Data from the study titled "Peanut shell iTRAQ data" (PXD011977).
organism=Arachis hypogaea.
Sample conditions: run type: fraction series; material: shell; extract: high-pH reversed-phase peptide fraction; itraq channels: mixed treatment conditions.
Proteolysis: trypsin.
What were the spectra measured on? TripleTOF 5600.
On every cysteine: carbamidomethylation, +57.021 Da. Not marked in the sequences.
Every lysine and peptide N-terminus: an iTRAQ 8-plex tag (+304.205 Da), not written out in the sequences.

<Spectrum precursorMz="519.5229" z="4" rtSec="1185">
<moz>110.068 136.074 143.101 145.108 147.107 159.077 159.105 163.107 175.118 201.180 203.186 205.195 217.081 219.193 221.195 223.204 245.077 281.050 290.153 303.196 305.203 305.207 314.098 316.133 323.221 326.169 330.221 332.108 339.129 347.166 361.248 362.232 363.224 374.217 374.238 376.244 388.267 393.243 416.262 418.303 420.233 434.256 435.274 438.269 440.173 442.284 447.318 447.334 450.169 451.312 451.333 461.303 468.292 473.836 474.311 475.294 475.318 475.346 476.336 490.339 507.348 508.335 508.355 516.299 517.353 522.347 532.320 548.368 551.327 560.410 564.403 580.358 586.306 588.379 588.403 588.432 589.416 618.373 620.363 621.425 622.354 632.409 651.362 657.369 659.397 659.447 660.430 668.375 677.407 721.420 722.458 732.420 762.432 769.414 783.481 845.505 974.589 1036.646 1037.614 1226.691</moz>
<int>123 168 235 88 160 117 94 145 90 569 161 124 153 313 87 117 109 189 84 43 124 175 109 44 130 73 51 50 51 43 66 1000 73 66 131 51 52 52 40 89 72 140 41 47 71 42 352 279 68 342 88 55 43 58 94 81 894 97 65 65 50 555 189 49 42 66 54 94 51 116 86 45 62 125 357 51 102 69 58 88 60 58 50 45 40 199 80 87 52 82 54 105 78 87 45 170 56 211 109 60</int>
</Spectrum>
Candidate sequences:
- GILAMDESNATCGK, very high
Calculated monoisotopic mass: 2074.0648 Da | Mass error: -1.1 ppm | Share of listed intensity explained: 33% | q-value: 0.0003
Identified fragments: 314.098 (internal DES-H2O); 326.169 (y3-NH3++); 332.108 (internal DES); 362.232 (b1); 447.318 (a2); 451.312 (y1); 475.318 (b2); 508.335 (y2); 560.410 (a3); 588.403 (b3); 659.447 (b4); 668.375 (y3); 769.414 (y4)